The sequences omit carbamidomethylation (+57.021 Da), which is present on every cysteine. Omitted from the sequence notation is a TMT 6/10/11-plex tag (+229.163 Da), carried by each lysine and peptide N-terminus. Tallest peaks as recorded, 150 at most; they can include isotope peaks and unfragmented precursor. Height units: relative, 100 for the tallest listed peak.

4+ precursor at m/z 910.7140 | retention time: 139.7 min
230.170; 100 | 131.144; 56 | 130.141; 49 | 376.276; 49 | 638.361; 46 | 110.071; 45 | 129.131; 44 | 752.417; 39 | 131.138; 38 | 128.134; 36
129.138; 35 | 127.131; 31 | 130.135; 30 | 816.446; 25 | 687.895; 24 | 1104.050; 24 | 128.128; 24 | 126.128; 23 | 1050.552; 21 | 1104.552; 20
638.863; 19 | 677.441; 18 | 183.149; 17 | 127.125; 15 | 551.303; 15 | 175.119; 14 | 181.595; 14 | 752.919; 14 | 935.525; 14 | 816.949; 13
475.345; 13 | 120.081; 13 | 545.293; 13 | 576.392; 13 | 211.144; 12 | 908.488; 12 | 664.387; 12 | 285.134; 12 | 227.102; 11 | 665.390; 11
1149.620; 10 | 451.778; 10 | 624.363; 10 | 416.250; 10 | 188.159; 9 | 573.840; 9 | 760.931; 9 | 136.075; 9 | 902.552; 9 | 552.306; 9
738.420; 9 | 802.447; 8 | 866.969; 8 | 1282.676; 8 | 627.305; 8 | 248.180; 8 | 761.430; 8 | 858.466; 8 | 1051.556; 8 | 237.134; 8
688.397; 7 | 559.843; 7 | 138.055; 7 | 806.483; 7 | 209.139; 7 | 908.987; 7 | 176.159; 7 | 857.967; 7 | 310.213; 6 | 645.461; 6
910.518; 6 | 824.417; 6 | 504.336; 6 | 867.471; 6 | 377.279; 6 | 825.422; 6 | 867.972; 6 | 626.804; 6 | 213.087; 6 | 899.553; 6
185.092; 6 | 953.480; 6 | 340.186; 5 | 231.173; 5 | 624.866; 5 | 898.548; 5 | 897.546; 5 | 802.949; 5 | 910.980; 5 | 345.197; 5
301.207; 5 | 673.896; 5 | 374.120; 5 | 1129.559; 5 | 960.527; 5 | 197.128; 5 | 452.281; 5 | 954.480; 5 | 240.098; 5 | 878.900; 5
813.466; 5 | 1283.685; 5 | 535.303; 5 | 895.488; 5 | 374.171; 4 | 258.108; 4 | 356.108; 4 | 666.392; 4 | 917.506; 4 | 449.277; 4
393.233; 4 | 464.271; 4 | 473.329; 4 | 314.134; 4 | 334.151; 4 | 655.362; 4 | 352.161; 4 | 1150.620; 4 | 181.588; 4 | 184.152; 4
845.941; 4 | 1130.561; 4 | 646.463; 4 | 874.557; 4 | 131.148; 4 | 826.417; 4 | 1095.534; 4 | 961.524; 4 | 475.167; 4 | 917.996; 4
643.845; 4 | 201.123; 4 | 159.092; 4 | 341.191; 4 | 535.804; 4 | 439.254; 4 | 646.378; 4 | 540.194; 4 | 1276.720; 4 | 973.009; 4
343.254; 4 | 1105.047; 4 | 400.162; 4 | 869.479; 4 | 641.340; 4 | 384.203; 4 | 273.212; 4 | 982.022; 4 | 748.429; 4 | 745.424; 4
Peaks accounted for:
- tag ion, 230.170
- tag reporter, 131.144
- tag reporter, 130.141
- y1+, 376.276
- b6++, 638.361
- Imm-H, 110.071
- tag reporter, 129.131
- b8++, 752.417
- tag reporter, 131.138
- tag reporter, 128.134
- tag reporter, 129.138
- tag reporter, 127.131
- tag reporter, 130.135
- b9++, 816.446
- b7++, 687.895
- b14++, 1104.050
- tag reporter, 128.128
- tag reporter, 126.128
- y7+, 1050.552
- b14++ isotope, 1104.552
- b6++ isotope, 638.863
- y4+, 677.441
- tag reporter, 127.125
- b8++ isotope, 752.919
- y6+, 935.525
- b9++ isotope, 816.949
- y2+, 475.345
- Imm-F, 120.081
- b2+, 545.293
- y3+, 576.392
- b11-H2O++, 908.488
- FH internal, 285.134
- y8+, 1149.620
- b3++, 451.778
- b1+, 416.250
- b5++, 573.840
- b3+, 902.552
- b10++, 866.969
- b10-H2O++ isotope, 858.466
- y7+ isotope, 1051.556
- HV internal, 237.134
- b7++ isotope, 688.397
- y5+, 806.483
- HV-CO internal, 209.139
- b11-H2O++ isotope, 908.987
- b10-H2O++, 857.967
- b10++ isotope, 867.471
- y1+ isotope, 377.279
- b10++ 2nd isotope, 867.972
- tag ion isotope, 231.173
- EED internal, 374.120
- b3++ isotope, 452.281
- EQ-H2O internal, 240.098
- PFE internal, 374.171
- EQ internal, 258.108
- EED-H2O internal, 356.108
- HVD internal, 352.161
- y8+ isotope, 1150.620
- a3+, 874.557
- tag reporter, 131.148
- b14-NH3++, 1095.534
- TEED internal, 475.167
- y9++, 643.845
- TV internal, 201.123
- Imm-W, 159.092
- b12-H2O++, 973.009
- b14++ 2nd isotope, 1105.047
- DFH internal, 400.162
- FHV internal, 384.203
- b12++, 982.022
Best candidate: WEKPFEVEQTTEEDFHVDEETTVK, probability 99%
PTMs: only the fixed ones
Elemental formula: C155[13C]12H250N33[15N]3O54
Monoisotopic mass: 3638.8237 Da
Mass error: +0.9 ppm
Bond coverage: 20 of 23
Likely co-fragmented peptide: YASICQQNGIVPIVEPEILPDGDHDLKR/4 at m/z 909.49, with y1+ 175.119, b2+ 464.271, b3+ 551.303, y3+ 645.461, b4+ 664.387, b5+ 824.417, y5+ 897.546

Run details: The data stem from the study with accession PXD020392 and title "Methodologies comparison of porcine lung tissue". Species sampled: Sus scrofa domesticus. Recorded for this sample: material: lung tissue; tmt mix: control and hydrogen sulfide inhalation lung samples; fraction: fraction 4. Proteolysis: trypsin. The mass spectrometer used was Orbitrap Fusion Lumos, with HCD as the fragmentation method.